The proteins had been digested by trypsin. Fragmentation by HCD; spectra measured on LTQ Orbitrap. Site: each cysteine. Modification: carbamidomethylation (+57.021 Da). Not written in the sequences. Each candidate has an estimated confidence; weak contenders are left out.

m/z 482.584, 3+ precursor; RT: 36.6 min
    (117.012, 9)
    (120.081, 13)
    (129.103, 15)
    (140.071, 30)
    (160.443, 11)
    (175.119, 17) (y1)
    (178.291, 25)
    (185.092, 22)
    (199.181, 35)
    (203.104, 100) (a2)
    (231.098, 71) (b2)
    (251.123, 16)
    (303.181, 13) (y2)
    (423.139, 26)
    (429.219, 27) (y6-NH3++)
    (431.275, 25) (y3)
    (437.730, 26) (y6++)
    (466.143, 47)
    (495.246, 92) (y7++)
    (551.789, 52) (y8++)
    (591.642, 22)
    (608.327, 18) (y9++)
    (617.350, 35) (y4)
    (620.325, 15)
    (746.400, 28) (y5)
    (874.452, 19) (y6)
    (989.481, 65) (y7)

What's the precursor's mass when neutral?
With 1.00728 as the proton mass, (m/z − 1.00728) × 3 = 1444.730 Da.

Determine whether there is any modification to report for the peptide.
Yes, the peptide bears deamidation on N5.

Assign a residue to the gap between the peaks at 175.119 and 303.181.
The gap is 128.062, which matches glutamine (Q), residue mass 128.059.

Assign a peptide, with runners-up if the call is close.
TEILN[Deamidated]QEWKQR (99%)